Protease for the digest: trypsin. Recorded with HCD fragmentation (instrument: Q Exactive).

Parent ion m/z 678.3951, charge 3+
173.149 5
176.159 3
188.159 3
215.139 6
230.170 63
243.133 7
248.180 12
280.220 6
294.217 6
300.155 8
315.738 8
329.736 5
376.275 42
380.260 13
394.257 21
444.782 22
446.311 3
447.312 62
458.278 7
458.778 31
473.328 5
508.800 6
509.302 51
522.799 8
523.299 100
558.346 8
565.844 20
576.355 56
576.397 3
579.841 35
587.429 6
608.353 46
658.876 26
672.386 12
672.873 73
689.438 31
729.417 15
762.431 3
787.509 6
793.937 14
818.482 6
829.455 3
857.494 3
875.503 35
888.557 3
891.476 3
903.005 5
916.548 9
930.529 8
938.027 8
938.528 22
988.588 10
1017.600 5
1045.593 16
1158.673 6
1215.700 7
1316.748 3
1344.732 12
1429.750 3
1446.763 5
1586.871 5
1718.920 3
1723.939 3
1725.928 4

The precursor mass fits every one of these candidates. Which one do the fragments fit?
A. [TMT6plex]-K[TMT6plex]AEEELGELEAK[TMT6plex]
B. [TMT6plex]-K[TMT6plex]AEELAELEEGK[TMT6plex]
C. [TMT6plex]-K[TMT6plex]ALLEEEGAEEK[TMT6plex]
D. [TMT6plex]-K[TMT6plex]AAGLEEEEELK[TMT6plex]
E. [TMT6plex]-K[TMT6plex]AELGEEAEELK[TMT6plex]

[TMT6plex]-K[TMT6plex]AEEELGELEAK[TMT6plex], listed as A. Count of matched b and y ions: 27 for A, 10 for B, 8 for C, 6 for D and 11 for E.

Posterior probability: 99%
Fragment annotation: 215.139: int(EL-CO) | 230.170: cleaved tag | 243.133: int(EL) | 294.217: b1++ | 300.155: int(ELG) | 329.736: b2++ | 376.275: y1 | 394.257: b3++ | 447.312: y2 | 458.778: b4++ | 523.299: b5++ | 558.346: y3-H2O | 576.355: y3 | 579.841: b6++ | 587.429: b1 | 608.353: b7++ | 672.386: precursor-H2O+++ | 672.873: b8++ | 689.438: y4 | 729.417: b9++ | 787.509: b3 | 793.937: b10++ | 818.482: y5 | 829.455: b11++ | 857.494: y6-H2O | 875.503: y6 | 888.557: a4 | 916.548: b4 | 988.588: y7 | 1017.600: a5 | 1045.593: b5 | 1158.673: b6 | 1215.700: b7 | 1316.748: a8 | 1344.732: b8 | 1446.763: y11 | 1586.871: b10